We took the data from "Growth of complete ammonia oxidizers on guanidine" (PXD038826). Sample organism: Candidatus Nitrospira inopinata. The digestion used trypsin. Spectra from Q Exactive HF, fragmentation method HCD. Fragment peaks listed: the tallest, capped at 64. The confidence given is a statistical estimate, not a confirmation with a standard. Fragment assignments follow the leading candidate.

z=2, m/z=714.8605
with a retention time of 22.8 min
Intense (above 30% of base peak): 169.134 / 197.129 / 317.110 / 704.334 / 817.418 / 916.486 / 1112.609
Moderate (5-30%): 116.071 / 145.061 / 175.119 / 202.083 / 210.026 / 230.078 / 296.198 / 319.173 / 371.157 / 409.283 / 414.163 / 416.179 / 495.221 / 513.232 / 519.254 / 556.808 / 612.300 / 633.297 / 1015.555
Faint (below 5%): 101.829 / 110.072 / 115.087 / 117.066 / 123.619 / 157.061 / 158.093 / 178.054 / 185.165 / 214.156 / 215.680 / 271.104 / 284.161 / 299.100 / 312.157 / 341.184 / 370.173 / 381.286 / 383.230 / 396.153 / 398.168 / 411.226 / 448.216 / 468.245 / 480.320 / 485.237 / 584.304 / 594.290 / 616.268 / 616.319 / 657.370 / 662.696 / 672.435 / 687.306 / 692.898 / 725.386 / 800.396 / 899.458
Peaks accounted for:
175.12 y1 +R
319.17 y3 +GS
448.22 y4 +E
519.25 y5 +A
633.30 y6 +N
704.33 y7 +A
817.42 y8 +I
916.49 y9 +V
1015.56 y10 +V
1112.61 y11 +P
556.81 y11²⁺
145.06 b2 +SG
202.08 b3 +G
317.11 b4 +D
414.16 b5 +P
513.23 b6 +V
612.30 b7 +V
725.39 b8 +I
158.09 y1-NH3
616.27 y6-NH3
687.31 y7-NH3
800.40 y8-NH3
899.46 y9-NH3
299.10 b4-H2O
396.15 b5-H2O
495.22 b6-H2O
594.29 b7-H2O
117.07 a2
485.24 a6
584.30 a7
169.13 internal PV-CO
197.13 internal PV
230.08 internal GGD
296.20 internal PVV
312.16 internal DPV
409.28 internal PVVI
411.23 internal DPVV
480.32 internal PVVIA
Sequences that fit:
#1 SGGDPVVIANAEGSR (0.99)
Formula: C58H97N19O23
Mass error: +4.2 ppm
Intensity explained: 89%
Bond coverage: 12 of 14
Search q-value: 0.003
From protein: Chaperone protein DnaK (dnaK, A0A0S4KWA8)
Location: 20-34
Organism: Candidatus Nitrospira
Order not fixed by the main ion series: S1-G2, G13-S14